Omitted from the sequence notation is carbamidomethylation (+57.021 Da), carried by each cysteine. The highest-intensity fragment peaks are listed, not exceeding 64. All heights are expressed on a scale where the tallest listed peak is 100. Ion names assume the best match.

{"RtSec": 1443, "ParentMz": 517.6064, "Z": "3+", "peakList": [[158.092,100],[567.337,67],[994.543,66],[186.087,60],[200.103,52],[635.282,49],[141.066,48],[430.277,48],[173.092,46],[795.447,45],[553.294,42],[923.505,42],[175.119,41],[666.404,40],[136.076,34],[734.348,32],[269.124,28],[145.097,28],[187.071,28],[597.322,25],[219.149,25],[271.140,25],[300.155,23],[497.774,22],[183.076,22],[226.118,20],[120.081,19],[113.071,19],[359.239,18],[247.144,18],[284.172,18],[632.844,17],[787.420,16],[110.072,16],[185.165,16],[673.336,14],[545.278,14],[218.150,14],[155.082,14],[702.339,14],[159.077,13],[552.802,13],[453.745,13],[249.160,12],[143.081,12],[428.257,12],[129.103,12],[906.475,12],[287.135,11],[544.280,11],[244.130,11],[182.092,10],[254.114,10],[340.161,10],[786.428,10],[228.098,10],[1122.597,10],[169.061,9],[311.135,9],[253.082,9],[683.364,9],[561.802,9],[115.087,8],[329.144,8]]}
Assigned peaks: 110.072 -> imm(H), 115.087 -> int(AA-CO), 143.081 -> int(AA), 145.097 -> int(AT-CO), 155.082 -> int(AT-H2O), 158.092 -> a2, 169.061 -> b2-NH3, 173.092 -> int(AT), 175.119 -> y1, 186.087 -> b2, 200.103 -> int(AQ), 226.118 -> int(ATA-H2O), 244.130 -> int(ATA), 269.124 -> b3-H2O, 271.140 -> int(AAQ), 284.172 -> y5++, 287.135 -> b3, 311.135 -> int(AQE-H2O), 329.144 -> int(AQE), 340.161 -> b4-H2O, 359.239 -> y3, 430.277 -> y4, 453.745 -> y8-NH3++, 497.774 -> y9++, 552.802 -> y10-H2O++, 553.294 -> y10-NH3++, 561.802 -> y10++, 567.337 -> y5, 597.322 -> y11++, 632.844 -> y12++, 666.404 -> y6, 683.364 -> y13++, 795.447 -> y7, 906.475 -> y8-NH3, 923.505 -> y8, 994.543 -> y9, 1122.597 -> y10
Possible identities: {"NATAAQAQEVHAAIR": 0.99}
Modified residues: none
Calculated mass: 1549.7961 Da
Backbone bonds with an ion: 12 of 14
Taxon: Myxococcus xanthus

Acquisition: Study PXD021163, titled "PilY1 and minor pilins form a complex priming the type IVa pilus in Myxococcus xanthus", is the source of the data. Sample source (organism): Myxococcus xanthus DK 1622. Enzymatic digestion was performed using trypsin. Run on Q Exactive.